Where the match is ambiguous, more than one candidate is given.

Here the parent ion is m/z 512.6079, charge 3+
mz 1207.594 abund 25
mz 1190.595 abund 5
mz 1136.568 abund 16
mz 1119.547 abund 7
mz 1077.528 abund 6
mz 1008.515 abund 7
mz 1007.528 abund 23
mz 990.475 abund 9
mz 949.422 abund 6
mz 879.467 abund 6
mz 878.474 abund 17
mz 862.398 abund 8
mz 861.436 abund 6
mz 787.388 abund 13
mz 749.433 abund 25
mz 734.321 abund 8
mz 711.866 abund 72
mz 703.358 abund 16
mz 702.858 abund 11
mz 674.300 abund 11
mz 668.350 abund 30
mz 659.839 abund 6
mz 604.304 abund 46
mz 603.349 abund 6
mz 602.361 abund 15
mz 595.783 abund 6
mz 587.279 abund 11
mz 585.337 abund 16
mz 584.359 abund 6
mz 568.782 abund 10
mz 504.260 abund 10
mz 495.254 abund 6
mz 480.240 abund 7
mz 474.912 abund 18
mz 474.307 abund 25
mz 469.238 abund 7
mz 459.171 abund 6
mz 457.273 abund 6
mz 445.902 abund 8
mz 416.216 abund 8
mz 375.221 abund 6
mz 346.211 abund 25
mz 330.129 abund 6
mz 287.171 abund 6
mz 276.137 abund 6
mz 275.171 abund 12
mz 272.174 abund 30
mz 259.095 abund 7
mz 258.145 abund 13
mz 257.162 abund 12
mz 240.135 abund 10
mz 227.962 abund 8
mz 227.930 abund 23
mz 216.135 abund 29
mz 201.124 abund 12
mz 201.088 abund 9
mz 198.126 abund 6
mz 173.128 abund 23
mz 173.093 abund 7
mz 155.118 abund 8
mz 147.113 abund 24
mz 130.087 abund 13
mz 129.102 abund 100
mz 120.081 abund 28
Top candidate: ISKAEEEFQKAQK 99%
Modifications: none | Elemental formula: C67H110N18O23 | Mass error: +1.8 ppm | Intensity explained: 83% | Order not fixed by the main ion series: none
Identified fragments:
- y1, 147.113
- y2, 275.171
- y3, 346.211
- y4, 474.307
- y5, 602.361
- y6, 749.433
- y6^2, 375.221
- y7, 878.474
- y8, 1007.528
- y8^2, 504.260
- y9, 1136.568
- y9^2, 568.782
- y10, 1207.594
- y10^2, 604.304
- y11^2, 668.350
- y11^3, 445.902
- y12^2, 711.866
- y12^3, 474.912
- b2, 201.124
- b7, 787.388
- b10, 1190.595
- y1-H2O, 129.102
- y1-NH3, 130.087
- y2-H2O, 257.162
- y2-NH3, 258.145
- y4-NH3, 457.273
- y5-NH3, 585.337
- y7-NH3, 861.436
- y8-NH3, 990.475
- y8-H2O^2, 495.254
- y9-NH3, 1119.547
- y10-NH3^2, 595.783
- y11-NH3^2, 659.839
- y12-H2O^2, 702.858
- y12-NH3^2, 703.358
- a2, 173.128
- AE-CO internal, 173.093
- SK-H2O internal, 198.126
- AE internal, 201.088
- SK internal, 216.135
- EE internal, 259.095
- FQ internal, 276.137
- SKA internal, 287.171
- AEE internal, 330.129
- SKAE internal, 416.216
- AEEE internal, 459.171
- immonium F, 120.081

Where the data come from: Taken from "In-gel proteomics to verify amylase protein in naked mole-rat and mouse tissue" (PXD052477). The study's record names Mus musculus and Heterocephalus glaber. Sample details: extract: in-gel tryptic digest. The proteins underwent trypsin digestion. Setup: Orbitrap Exploris 480, HCD.